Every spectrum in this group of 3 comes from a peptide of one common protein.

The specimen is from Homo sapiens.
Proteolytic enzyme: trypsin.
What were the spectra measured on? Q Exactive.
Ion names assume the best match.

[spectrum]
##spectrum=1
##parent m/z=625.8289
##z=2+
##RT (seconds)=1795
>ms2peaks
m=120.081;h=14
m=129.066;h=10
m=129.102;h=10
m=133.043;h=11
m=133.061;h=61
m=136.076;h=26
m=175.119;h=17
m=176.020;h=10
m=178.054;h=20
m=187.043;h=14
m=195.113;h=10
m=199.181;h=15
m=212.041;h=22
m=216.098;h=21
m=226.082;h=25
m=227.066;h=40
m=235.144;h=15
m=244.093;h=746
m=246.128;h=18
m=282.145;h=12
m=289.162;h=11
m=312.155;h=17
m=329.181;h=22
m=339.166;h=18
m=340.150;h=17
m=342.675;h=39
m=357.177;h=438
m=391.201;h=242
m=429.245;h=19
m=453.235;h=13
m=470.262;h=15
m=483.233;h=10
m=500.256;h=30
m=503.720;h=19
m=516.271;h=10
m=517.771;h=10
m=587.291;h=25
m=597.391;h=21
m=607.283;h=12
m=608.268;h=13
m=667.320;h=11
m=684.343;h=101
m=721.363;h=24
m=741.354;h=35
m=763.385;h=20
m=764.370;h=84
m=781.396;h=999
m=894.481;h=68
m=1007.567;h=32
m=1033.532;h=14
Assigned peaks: {"781.396": "y7", "244.093": "b2", "357.177": "b3", "391.201": "y7(2+)", "684.343": "y6", "764.370": "y7-17", "894.481": "y8", "227.066": "b2-17", "342.675": "y6(2+)", "1007.567": "y9", "500.256": "y4", "587.291": "y5", "226.082": "b2-18", "329.181": "a3", "216.098": "a2", "763.385": "y7-18", "339.166": "b3-18", "340.150": "b3-17", "175.119": "y1", "470.262": "b4", "453.235": "b4-17", "282.145": "int(PPS)", "607.283": "int(PPSPNN)", "289.162": "y2", "667.320": "y6-17", "483.233": "y4-17", "195.113": "int(PP)"}
Proposed sequence: DQLLPPSPNNR (prob. 99%)

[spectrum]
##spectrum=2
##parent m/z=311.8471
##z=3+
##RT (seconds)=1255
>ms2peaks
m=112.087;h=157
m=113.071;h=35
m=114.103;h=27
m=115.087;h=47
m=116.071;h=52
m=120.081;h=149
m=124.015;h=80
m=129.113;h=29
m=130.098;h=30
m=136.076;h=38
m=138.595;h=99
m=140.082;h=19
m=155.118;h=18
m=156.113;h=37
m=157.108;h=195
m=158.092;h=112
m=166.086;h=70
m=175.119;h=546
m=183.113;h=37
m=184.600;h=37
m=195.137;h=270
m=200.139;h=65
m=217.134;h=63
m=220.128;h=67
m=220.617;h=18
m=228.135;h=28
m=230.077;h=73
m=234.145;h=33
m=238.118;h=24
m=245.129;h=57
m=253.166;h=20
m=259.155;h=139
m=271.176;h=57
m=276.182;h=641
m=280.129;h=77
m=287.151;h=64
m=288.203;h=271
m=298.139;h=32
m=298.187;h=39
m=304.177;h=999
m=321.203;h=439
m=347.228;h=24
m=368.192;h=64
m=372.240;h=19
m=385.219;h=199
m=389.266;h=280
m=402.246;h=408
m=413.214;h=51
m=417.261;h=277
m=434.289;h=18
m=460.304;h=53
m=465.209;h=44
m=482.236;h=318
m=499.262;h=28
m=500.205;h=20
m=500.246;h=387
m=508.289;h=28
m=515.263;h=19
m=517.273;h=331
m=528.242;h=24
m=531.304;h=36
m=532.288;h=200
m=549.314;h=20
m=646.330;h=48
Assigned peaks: {"304.177": "b2", "276.182": "a2", "175.119": "y1", "402.246": "y3", "500.246": "y4-17", "517.273": "y4", "389.266": "a3", "417.261": "b3", "288.203": "y2", "532.288": "b4", "385.219": "y3-17", "157.108": "y1-18", "112.087": "imm. R-17", "120.081": "imm. F", "158.092": "y1-17", "230.077": "int(DN)", "200.139": "int(NL-28)", "287.151": "b2-17", "271.176": "y2-17", "646.330": "b5", "129.113": "a1", "499.262": "y4-18", "228.135": "int(NL)", "515.263": "b4-17"}
Proposed sequence: RFIDNLR (prob. 99%)

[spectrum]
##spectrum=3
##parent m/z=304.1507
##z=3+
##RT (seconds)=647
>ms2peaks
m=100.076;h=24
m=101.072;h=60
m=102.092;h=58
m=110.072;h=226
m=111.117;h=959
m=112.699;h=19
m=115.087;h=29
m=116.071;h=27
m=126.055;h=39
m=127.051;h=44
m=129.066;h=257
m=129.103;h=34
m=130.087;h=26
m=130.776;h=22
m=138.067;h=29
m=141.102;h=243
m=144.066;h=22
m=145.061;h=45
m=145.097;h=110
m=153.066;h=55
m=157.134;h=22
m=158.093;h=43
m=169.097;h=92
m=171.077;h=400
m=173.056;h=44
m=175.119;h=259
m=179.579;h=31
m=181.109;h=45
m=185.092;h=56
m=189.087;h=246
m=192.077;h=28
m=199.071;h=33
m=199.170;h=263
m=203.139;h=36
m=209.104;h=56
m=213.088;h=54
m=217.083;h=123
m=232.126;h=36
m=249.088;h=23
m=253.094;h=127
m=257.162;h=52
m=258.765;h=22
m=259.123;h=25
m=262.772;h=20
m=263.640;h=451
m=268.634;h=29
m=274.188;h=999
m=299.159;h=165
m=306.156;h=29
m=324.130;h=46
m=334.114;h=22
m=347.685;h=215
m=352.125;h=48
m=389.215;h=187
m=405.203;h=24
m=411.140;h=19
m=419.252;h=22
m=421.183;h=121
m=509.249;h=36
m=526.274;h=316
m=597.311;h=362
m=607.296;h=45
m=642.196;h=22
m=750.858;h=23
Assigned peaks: {"274.188": "y2", "263.640": "y4(2+)", "597.311": "y5", "526.274": "y4", "175.119": "y1", "189.087": "a2", "141.102": "int(PA-28)", "110.072": "imm. H", "347.685": "y6(2+)", "389.215": "y3", "299.159": "y5(2+)", "253.094": "int(HD)", "217.083": "b2", "421.183": "int(DPAH)", "169.097": "int(PA)", "185.092": "int(DP-28)", "209.104": "int(AH)", "213.088": "int(DP)", "257.162": "y2-17", "324.130": "int(AHD)", "181.109": "int(AH-28)", "158.093": "y1-17", "232.126": "y6(3+)", "509.249": "y4-17", "199.071": "b2-18", "306.156": "int(PAH)", "405.203": "y7(2+)"}
Proposed sequence: TDPAHDVR (prob. 99%)

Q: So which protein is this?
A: Collagen alpha-1(VI) chain (COL6A1, P12109).

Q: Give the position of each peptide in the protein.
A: RFIDNLR (68-74), DQLLPPSPNNR (712-722), TDPAHDVR (865-872).

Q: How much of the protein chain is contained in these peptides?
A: Together they cover 26 out of 1028 residues (3%).